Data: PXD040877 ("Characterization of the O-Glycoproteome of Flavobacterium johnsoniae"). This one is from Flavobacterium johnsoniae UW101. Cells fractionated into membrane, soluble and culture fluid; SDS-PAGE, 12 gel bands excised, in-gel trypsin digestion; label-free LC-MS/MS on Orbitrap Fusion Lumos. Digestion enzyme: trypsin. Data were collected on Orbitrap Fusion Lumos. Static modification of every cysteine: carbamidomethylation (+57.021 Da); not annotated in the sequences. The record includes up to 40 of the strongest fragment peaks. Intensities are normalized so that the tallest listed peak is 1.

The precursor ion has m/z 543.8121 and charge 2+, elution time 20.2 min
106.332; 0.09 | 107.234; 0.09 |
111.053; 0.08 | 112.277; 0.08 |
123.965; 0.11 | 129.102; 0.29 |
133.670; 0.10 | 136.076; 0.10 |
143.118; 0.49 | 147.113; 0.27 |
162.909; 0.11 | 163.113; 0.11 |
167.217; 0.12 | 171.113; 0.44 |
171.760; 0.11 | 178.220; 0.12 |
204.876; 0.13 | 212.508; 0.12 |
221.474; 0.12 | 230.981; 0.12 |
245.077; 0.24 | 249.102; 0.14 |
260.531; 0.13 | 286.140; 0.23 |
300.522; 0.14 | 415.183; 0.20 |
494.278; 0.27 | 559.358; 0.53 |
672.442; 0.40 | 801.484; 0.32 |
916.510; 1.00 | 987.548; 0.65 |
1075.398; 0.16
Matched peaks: 129.10: y1-H2O, 143.12: a2, 147.11: y1, 171.11: b2, 245.08: int DE, 286.14: b3, 415.18: b4, 494.28: y9++, 559.36: y5, 672.44: y6, 801.48: y7, 916.51: y8, 987.55: y9
Plausible peptides: {"VADEIGQVKK": 0.99}
PTMs: none
Error: +1.4 ppm
Bonds covered: 6 of 9
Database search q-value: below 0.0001
Protein match: chorismate mutase (Fjoh_0514, A5FML3)
Observed mass: 1085.610 Da
Residues the ladder does not order: G6-K9